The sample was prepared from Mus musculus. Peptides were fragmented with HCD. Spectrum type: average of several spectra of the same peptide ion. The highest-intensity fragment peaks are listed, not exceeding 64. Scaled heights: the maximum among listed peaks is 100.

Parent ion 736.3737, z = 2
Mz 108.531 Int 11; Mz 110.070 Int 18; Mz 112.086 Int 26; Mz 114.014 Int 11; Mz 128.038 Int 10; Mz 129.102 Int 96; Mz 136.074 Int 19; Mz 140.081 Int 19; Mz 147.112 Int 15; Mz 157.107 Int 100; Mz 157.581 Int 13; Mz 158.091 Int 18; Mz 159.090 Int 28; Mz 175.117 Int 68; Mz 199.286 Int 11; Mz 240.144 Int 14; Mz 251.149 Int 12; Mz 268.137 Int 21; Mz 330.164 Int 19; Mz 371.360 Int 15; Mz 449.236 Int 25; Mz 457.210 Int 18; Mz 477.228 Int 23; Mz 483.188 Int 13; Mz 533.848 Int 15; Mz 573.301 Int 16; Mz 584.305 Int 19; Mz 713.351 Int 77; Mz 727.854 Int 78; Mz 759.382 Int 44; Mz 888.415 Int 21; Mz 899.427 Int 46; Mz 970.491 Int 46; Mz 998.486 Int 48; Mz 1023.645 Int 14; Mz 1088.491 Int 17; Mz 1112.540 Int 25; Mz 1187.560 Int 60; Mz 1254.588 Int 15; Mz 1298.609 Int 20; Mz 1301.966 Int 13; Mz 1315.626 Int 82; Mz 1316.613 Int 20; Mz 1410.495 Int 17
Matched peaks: y1 +R (175.12) | y5 (573.30) | y6 +W (759.38) | y7 +E (888.42) | y9 +AE (1088.49) | y10 +V (1187.56) | y11 +Q (1315.63) | b5 (584.31) | b6 +E (713.35) | b7 +W (899.43) | b8 +V (998.49) | b9 +N (1112.54) | y1-H2O (157.11) | y1-NH3 (158.09) | y4-NH3 (457.21) | y11-NH3 (1298.61) | b2-NH3 (268.14) | a8 (970.49) | p-NH3^2 (727.85) | immonium R-NH3 (112.09) | immonium W (159.09) | y11+i (1316.61)
Best candidate: RQVAEEWVNQGR - firm
PTMs: none | Monoisotopic mass: 1470.7328 Da | Matched intensity: 68% | Backbone bonds with an ion: 9 of 11 | Source protein: N-acetylneuraminate lyase (Npl, Q9DCJ9) | Position in protein: 64-75 | Order not fixed by the main ion series: A4-E5, Q10-G11